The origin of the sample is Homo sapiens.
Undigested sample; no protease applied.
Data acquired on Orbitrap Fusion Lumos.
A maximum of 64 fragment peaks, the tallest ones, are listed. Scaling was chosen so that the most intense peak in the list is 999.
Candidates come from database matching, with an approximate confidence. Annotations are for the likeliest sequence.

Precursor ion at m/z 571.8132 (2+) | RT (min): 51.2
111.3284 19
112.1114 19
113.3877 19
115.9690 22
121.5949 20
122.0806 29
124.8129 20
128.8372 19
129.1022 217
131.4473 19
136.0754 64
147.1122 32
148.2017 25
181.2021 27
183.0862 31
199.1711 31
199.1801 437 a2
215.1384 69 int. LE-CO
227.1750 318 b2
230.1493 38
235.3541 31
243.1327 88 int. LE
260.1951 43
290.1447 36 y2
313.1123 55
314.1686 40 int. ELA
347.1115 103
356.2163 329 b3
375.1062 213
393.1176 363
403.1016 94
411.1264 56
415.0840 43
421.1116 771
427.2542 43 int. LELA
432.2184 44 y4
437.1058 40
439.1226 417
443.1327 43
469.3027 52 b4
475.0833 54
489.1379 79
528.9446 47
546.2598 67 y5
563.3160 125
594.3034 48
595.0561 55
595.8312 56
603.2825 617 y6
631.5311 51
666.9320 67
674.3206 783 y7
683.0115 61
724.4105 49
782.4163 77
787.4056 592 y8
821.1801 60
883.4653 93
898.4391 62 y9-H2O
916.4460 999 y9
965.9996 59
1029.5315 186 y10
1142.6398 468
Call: ILELAGNAARD
Posterior probability: 0.99
Formula: C48H83N15O17
Calculated mass: 1141.6091 Da
Precursor error: +2.4 ppm
Bonds covered: 8 of 10